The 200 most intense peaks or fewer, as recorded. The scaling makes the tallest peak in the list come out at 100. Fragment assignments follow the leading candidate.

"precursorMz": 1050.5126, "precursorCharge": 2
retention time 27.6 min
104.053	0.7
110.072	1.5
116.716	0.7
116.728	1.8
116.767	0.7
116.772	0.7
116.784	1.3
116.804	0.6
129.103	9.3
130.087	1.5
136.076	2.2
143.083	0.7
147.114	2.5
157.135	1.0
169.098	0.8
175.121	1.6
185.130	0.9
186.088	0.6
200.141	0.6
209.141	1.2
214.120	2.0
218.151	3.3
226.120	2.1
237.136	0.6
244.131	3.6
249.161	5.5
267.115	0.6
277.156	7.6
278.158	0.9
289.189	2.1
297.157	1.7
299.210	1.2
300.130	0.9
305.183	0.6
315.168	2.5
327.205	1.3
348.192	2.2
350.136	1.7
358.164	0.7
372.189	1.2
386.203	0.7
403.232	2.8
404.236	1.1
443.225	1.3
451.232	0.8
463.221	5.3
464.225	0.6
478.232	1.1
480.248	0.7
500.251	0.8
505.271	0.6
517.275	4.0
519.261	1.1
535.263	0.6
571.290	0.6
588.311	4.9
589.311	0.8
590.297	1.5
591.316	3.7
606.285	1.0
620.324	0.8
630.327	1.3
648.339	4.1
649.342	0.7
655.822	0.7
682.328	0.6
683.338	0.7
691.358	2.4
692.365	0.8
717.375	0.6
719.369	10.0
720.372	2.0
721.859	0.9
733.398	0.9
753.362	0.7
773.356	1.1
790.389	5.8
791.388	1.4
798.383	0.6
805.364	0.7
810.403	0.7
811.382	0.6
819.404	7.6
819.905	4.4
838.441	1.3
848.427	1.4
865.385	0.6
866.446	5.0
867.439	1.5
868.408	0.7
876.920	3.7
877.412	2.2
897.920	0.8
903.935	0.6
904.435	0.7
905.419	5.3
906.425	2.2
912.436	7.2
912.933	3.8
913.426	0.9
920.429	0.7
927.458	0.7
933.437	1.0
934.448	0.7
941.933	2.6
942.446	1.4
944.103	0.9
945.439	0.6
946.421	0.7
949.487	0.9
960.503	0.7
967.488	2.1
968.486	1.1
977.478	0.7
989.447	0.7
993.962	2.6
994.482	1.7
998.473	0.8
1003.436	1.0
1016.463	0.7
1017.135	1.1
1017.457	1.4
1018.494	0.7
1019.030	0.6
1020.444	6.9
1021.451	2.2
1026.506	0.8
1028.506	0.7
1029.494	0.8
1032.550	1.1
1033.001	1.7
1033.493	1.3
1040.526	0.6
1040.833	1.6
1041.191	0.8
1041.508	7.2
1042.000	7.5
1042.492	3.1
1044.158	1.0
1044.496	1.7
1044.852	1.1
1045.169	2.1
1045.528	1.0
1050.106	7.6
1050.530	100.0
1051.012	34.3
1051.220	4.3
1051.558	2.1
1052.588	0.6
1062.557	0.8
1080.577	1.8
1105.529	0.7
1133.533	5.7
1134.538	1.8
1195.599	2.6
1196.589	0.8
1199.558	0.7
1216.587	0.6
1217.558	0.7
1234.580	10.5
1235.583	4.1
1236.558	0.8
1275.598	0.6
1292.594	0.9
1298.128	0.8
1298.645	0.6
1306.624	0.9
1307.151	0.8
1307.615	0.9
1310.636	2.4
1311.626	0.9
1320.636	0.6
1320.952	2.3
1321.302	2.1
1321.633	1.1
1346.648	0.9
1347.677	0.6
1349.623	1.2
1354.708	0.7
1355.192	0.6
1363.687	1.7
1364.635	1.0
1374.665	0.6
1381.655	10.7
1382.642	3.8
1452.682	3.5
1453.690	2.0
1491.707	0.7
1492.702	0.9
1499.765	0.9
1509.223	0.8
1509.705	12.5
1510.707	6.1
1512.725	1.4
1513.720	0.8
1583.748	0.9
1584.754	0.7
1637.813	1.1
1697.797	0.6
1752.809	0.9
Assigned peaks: y1 +K at 147.114, y2 +A at 218.151, y3 +A at 289.189, y4 +N at 403.232, y5 +N at 517.275, y6 +A at 588.311, y8 +AM at 790.389, y9 +D at 905.419, y10 +D at 1020.444, y11 +L at 1133.533, y12 +T at 1234.580, y14 +AF at 1452.682, y15 +G at 1509.705, y16 +K at 1637.813, y16++ at 819.404, y17++ +D at 876.920, y18++ +A at 912.436, y19++ +Y at 993.962, b2 +LY at 277.156, b3 +A at 348.192, b4 +D at 463.221, b5 +K at 591.316, b6 +G at 648.339, b7 +A at 719.369, b8 +F at 866.446, b9 +T at 967.488, b10 +L at 1080.577, b11 +D at 1195.599, b12 +D at 1310.636, b12++ at 655.822, b13 +A at 1381.655, b14 +M at 1512.725, b15 +A at 1583.748, b16 +N at 1697.797, b18++ +NA at 941.933, y1-H2O at 129.103, y1-NH3 at 130.087, y2-H2O at 200.141, y4-NH3 at 386.203, y5-NH3 at 500.251, y6-NH3 at 571.290, y8-NH3 at 773.356, y12-NH3 at 1217.558, y15-H2O at 1491.707, y16-H2O++ at 810.403, y17-NH3++ at 868.408, b6-H2O at 630.327, b8-H2O at 848.427, b9-H2O at 949.487, b10-H2O at 1062.557, b13-NH3 at 1364.635, b13-H2O++ at 682.328, a2 at 249.161, a10 at 1052.588, precursor-H2O++ at 1041.508, int AA at 143.083, int AN at 186.088, int DK at 244.131, int ANN at 300.130, int ADK at 315.168, int YAD at 350.136, int ADKG at 372.189, int YADK at 478.232, immonium M at 104.053, immonium Y at 136.076, b2 iso1 at 278.158, y4 iso1 at 404.236, b4 iso1 at 464.225, y6 iso1 at 589.311, b6 iso1 at 649.342, b7 iso1 at 720.372, y8 iso1 at 791.388, y16++ iso1 at 819.905, y9 iso1 at 906.425, y18++ iso1 at 912.933, b9 iso1 at 968.486, y10 iso1 at 1021.451, precursor-H2O++ iso1 at 1042.000, y11 iso1 at 1134.538, y12 iso1 at 1235.583, y14 iso1 at 1453.690, y15-H2O iso1 at 1492.702, y15 iso1 at 1510.707, b14 iso1 at 1513.720, b15 iso1 at 1584.754
Likeliest peptide: LYADKGAFTLDDAMANNAAK
Match probability: 0.99
PTMs: none; Mass error: +5.4 ppm; Explained intensity: 49%; From protein: MazG family protein (DVU_1186, Q72CU7); Position in protein: 75-94; Taxon: Nitratidesulfovibrio vulgaris; Observed mass: 2099.011 Da

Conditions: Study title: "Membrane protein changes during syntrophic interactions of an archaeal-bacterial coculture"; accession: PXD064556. Species listed for the study: Nitratidesulfovibrio vulgaris str. Hildenborough and Methanococcus maripaludis S2. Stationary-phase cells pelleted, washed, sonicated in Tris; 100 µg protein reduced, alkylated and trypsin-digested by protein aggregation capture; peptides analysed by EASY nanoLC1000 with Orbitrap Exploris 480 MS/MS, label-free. Experimental condition: material: whole cells; medium: CCMA medium, anaerobic, 37 °C; time: stationary phase. Digestion protease: trypsin. Spectra from Orbitrap Exploris 480, fragmentation method HCD.